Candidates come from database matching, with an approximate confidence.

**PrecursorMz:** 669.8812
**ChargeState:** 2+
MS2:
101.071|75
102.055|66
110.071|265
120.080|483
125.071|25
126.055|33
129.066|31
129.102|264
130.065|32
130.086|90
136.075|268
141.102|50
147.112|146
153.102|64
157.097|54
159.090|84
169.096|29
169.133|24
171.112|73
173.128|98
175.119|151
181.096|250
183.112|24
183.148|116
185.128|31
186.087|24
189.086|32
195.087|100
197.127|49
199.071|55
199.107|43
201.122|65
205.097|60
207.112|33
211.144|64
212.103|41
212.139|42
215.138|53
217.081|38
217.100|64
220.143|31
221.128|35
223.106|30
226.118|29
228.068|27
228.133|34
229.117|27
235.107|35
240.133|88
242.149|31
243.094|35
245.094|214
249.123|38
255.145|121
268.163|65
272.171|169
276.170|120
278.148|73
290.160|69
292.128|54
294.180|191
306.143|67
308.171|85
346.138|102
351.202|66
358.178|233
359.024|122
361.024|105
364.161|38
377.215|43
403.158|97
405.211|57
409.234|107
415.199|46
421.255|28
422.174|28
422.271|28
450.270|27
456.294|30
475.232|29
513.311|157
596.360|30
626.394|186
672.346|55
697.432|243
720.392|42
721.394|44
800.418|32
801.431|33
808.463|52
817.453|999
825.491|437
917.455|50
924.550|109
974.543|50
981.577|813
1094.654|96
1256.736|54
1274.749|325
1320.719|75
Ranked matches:
* M(ox)PIGVQALGAIPR (prob. 0.99)
PTMs: oxidation on M1 | Elemental formula: C59H103N17O16S | Calculated mass: 1337.7489 Da | Error: -0.8 ppm | Matched intensity: 37% | Cleavages seen: 11 of 12 | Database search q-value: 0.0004 | Neutral mass: 1337.748 Da
Interpreted peaks: 981.577 (y10); 825.491 (y8); 181.096 (b2-64); 697.432 (y7); 358.178 (b3); 245.094 (b2); 294.180 (b3-64); 626.394 (y6); 272.171 (y2); 513.311 (y5); 175.119 (y1); 255.145 (y2-17); 924.550 (y9); 1094.654 (y11); 101.071 (immonium Q); 351.202 (b4-64); 268.163 (internal PIG); 217.100 (a2); 808.463 (y8-17); 415.199 (b4); 242.149 (internal ALG); 456.294 (y4); 596.360 (y12(2+)); 450.270 (b5-64)

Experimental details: Proteolysis was carried out with trypsin. What were the spectra measured on? Q Exactive. The software merged each recognised isotope cluster into one peak at charge 1.